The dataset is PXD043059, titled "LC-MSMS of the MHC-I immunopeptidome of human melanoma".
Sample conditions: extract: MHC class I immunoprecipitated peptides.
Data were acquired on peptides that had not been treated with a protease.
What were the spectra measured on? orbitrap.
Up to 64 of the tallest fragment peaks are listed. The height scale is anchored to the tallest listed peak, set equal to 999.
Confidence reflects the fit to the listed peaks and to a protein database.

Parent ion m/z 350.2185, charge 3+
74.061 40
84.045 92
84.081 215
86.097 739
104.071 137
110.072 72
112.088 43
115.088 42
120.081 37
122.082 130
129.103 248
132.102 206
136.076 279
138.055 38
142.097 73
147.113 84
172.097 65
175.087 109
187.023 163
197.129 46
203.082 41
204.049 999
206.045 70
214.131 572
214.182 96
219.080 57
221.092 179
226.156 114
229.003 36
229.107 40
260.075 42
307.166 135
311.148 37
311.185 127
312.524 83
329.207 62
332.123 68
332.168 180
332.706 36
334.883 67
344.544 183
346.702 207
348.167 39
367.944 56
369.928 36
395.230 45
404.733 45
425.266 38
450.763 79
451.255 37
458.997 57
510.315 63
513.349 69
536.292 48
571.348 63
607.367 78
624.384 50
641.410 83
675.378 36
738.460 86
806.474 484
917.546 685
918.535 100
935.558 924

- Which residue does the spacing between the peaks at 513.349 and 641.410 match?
  Gap 128.061: glutamine (Q), residue mass 128.059.

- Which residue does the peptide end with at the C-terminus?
  Leucine or isoleucine (L/I).

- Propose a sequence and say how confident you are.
  RGPPQRPKL - 99%

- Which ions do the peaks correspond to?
  84.045 [imm. Q-NH3], 84.081 [imm. K-NH3], 86.097 [imm. L/I], 112.088 [imm. R-NH3], 132.102 [y1], 214.131 [b2], 311.185 [b3], 344.544 [precursor-NH3+++], 346.702 [b6++], 395.230 [b7++], 450.763 [b8-NH3++], 510.315 [int(QRPK)], 513.349 [y4], 536.292 [b5], 607.367 [int(PQRPK)], 624.384 [y5-NH3], 641.410 [y5], 675.378 [b6-NH3], 738.460 [y6], 917.546 [b8]

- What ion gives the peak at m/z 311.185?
  For m/z 311.185, the assignment is b3: the first 3 residues (RGP), charge 1+.